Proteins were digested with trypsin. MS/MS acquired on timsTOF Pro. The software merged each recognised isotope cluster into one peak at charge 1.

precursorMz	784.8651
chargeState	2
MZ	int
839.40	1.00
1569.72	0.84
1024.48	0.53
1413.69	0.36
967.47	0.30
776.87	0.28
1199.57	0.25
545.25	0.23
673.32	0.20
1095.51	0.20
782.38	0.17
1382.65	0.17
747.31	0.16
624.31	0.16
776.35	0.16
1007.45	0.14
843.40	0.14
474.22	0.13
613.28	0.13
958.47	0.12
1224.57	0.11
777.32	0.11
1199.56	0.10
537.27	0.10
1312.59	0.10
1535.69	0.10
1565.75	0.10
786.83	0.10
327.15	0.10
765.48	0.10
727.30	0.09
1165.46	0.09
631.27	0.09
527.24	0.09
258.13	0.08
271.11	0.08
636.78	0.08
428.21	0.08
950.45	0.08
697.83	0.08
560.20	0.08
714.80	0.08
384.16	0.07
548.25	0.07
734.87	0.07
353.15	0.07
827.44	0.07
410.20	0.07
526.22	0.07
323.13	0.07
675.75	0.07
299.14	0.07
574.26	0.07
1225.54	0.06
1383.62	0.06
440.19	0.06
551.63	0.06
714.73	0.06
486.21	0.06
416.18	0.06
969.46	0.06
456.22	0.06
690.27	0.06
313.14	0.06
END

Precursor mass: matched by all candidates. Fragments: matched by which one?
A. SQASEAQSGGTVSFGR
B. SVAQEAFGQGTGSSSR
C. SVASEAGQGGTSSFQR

C

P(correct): 99%
Identified fragments:
537.27 y4+
624.31 y5+
782.38 y7+
839.40 y8+
967.47 y9+
1024.48 y10+
1095.51 y11+
548.25 y11++
1224.57 y12+
1382.65 y14+
474.22 b5+
545.25 b6+
950.45 y9-NH3+
1007.45 y10-NH3+
456.22 b5-H2O+
527.24 b6-H2O+
776.35 prec-NH3++